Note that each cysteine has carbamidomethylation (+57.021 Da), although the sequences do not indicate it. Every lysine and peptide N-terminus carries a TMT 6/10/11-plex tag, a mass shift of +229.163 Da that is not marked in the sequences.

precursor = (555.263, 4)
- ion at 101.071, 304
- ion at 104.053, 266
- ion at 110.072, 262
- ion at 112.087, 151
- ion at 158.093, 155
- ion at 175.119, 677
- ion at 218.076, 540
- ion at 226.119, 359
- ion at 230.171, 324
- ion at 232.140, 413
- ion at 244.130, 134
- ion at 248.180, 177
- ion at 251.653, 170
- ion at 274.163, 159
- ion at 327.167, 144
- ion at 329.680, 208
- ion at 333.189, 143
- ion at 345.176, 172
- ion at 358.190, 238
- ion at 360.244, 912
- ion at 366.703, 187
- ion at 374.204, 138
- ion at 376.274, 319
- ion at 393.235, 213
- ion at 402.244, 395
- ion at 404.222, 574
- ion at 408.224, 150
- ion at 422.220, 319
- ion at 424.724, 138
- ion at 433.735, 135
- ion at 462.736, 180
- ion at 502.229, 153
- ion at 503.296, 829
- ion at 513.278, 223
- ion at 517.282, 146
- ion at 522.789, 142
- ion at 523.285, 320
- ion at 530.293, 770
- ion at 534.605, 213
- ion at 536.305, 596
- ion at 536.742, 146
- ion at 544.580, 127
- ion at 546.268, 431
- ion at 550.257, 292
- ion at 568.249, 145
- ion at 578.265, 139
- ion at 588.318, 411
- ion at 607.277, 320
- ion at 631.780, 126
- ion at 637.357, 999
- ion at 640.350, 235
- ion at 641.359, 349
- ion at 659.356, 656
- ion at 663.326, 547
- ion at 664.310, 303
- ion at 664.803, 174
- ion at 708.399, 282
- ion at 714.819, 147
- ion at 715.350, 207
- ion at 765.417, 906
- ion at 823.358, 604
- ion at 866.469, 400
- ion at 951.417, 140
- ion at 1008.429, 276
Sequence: EASAAMTNSSDRPCQAHR
Chance of being right: 0.90
Alternatives: n/a
PTMs: only the fixed ones
Chemical formula: C84[13C]4H145N30[15N]O32S2
Monoisotopic mass: 2217.0218 Da
Bonds covered: 8 of 17
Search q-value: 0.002
Protein: Spermatogenesis associated, serine-rich 2 (Spats2, A0A8I6ANK6)
Observed mass: 2217.023 Da
Residues whose order the peaks leave open: E1-S3, S9-D11, R12-H17
Annotation:
175.119: y1+
659.356: b5+
588.318: b4+
230.171: whole tag
607.277: y10++
101.071: immonium Q
664.310: y11++
104.053: immonium M
110.072: immonium H
462.736: y7++
158.093: y1-NH3+
112.087: immonium R-NH3
714.819: y12++
517.282: b3+

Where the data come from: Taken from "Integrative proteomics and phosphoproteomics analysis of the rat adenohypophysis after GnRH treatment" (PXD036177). The analysed material came from Rattus norvegicus. Sample conditions: material: adenohypophysis; multiplexed conditions: negative control and GnRH (gonadorelin) treated. Proteolysis: trypsin. Fragmentation was carried out by HCD, with Q Exactive HF as the instrument.